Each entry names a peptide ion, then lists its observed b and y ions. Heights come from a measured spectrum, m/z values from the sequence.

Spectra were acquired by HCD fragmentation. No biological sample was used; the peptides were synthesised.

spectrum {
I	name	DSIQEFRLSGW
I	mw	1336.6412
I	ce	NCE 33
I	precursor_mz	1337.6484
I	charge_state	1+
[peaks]
[444.209,7] b4
[573.251,15] b5
[618.336,7] y5
[765.404,36] y6
[876.421,16] b7
[894.447,5] y7
[1076.537,5] b9
[1133.559,9] b10
[1222.621,100] y10
}

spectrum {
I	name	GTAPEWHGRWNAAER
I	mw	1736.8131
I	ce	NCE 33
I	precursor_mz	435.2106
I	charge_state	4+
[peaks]
[159.076,16] b2
[175.119,32] y1
[304.162,4] y2
[366.185,13] y9+++
[375.199,8] y3
[428.211,6] y10+++
[446.236,7] y4
[451.733,3] y7++
[471.225,3] y11+++
[480.244,62] y8++
[503.576,42] y12+++
[548.773,77] y9++
[560.279,5] y5
[641.813,100] y10++
[646.800,1] b11++
[706.334,74] y11++
[746.358,11] y6
[754.861,13] y12++
}

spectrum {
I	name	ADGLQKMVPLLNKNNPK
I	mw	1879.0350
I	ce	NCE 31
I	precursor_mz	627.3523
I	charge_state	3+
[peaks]
[147.113,47] y1
[187.071,18] b2
[244.093,33] b3
[244.166,55] y2
[300.677,4] y5++
[357.177,14] b4
[357.698,11] y6++
[358.208,10] y3
[372.689,6] b7++
[414.240,21] y7++
[422.223,9] b8++
[470.750,20] b9++
[472.251,27] y4
[485.235,12] b5
[519.309,100] y9++
[527.292,4] b10++
[568.843,9] y10++
[600.346,21] y5
[613.330,21] b6
[634.363,12] y11++
[698.411,30] y12++
[714.389,90] y6
[744.371,55] b7
[761.924,8] b14++
[762.440,19] y13++
[818.946,13] b15++
[827.473,70] y7
[843.439,70] b8
[847.493,9] y15++
[867.472,6] b16++
[905.006,6] y16++
[940.557,29] y8
[1037.610,69] y9
[1053.576,24] b10
}

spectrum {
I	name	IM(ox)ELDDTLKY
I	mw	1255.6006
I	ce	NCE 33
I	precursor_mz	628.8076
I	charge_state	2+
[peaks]
[182.081,14] y1
[261.127,57] b2
[310.176,98] y2
[390.169,58] b3
[423.260,15] y3
[503.253,13] b4
[524.308,20] y4
[572.266,14] y9++
[618.280,9] b5
[639.335,19] y5
[733.307,7] b6
[754.362,35] y6
[834.355,19] b7
[867.446,38] y7
[996.488,100] y8
[1143.524,44] y9
}

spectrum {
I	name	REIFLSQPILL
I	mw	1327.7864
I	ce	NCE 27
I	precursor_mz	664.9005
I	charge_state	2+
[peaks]
[132.102,2] y1
[245.186,27] y2
[330.197,5] b5++
[373.713,2] b6++
[399.235,2] b3
[437.743,9] b7++
[455.323,19] y4
[486.269,29] b8++
[542.811,14] b9++
[546.303,3] b4
[583.381,1] y5
[599.353,6] b10++
[659.388,13] b5
[746.420,6] b6
[874.478,100] b7
[971.531,1] b8
[1084.615,57] b9
[1197.699,5] b10
}

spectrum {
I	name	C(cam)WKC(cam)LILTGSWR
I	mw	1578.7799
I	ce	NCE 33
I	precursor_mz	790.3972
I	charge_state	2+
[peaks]
[175.119,29] y1
[347.117,23] b2
[475.212,10] b3
[505.252,13] y4
[606.299,27] y5
[617.342,15] y10++
[635.243,14] b4
[719.383,51] y6
[832.468,36] y7
[945.552,42] y8
[1105.582,100] y9
[1233.677,42] y10
}

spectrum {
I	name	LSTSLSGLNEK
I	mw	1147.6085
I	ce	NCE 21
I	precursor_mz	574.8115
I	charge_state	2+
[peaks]
[147.113,3] y1
[201.123,44] b2
[276.155,3] y2
[302.171,5] b3
[380.714,2] y7++
[389.203,13] b4
[390.198,14] y3
[424.230,2] y8++
[474.753,50] y9++
[502.287,17] b5
[518.269,8] y10++
[560.304,42] y5
[589.319,6] b6
[646.341,1] b7
[647.336,100] y6
[759.425,3] b8
[760.420,33] y7
[847.452,40] y8
[873.468,1] b9
[948.500,63] y9
[1002.510,2] b10
[1035.532,25] y10
}

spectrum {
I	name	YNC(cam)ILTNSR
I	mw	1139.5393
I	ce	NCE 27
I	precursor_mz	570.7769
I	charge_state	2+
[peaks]
[175.119,2] y1
[262.151,5] y2
[278.114,36] b2
[295.666,1] y5++
[352.208,1] y6++
[376.194,11] y3
[432.224,20] y7++
[438.144,33] b3
[477.242,49] y4
[489.245,8] y8++
[551.228,7] b4
[590.326,100] y5
[664.312,2] b5
[703.410,42] y6
[765.360,1] b6
[863.440,62] y7
[879.403,1] b7
[977.483,9] y8
}

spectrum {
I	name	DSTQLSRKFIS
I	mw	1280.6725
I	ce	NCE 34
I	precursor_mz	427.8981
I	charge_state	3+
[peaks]
[106.050,97] y1
[203.066,47] b2
[219.134,35] y2
[325.703,3] y5++
[366.202,11] y3
[369.219,27] y6++
[425.761,67] y7++
[489.790,51] y8++
[494.297,3] y4
[540.314,100] y9++
[583.830,26] y10++
[588.822,11] b10++
[650.398,7] y5
[737.430,51] y6
[850.515,63] y7
[978.573,9] y8
}